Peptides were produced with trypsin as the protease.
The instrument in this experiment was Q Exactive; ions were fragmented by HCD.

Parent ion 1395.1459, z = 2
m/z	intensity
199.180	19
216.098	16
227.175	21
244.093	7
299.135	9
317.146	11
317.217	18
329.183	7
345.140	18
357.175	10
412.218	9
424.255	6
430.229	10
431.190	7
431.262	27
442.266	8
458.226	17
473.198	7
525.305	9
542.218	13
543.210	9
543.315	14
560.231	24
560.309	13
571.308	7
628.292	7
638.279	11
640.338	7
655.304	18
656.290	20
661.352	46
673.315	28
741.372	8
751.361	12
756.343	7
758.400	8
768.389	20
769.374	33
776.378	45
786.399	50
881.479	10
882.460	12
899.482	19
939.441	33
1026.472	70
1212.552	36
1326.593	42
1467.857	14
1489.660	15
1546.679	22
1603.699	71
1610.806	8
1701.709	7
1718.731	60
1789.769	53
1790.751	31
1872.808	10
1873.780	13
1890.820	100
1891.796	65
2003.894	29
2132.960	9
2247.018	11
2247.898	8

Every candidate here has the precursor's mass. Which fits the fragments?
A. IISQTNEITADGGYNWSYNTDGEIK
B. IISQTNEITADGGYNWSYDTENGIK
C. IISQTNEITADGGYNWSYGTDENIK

Answer: B
Totals of matched b and y ions: 19 for A, 22 for B and 19 for C.

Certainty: 0.99
Ion assignments: a2+ (199.180), internal SQ (216.098), b2+ (227.175), internal NE (244.093), internal SQT-H2O (299.135), internal SQT (317.146), y3+ (317.217), internal ISQ (329.183), internal TNE (345.140), internal NEI (357.175), b4-H2O+ (424.255), internal ISQT (430.229), internal SQTN (431.190), y4+ (431.262), b4+ (442.266), internal TNEI (458.226), internal QTNE (473.198), b5-H2O+ (525.305), b5+ (543.315), y5+ (560.309), b6-NH3+ (640.338), y6+ (661.352), a7+ (758.400), b7-H2O+ (768.389), b7-NH3+ (769.374), y7+ (776.378), b7+ (786.399), b8-H2O+ (881.479), b8-NH3+ (882.460), b8+ (899.482), y8+ (939.441), y9+ (1026.472), y10+ (1212.552), y11+ (1326.593), y12+ (1489.660), y13+ (1546.679), y14+ (1603.699), y15-NH3+ (1701.709), y15+ (1718.731), y16+ (1789.769), y17-H2O+ (1872.808), y17-NH3+ (1873.780), y17+ (1890.820), y18+ (2003.894), y19+ (2132.960)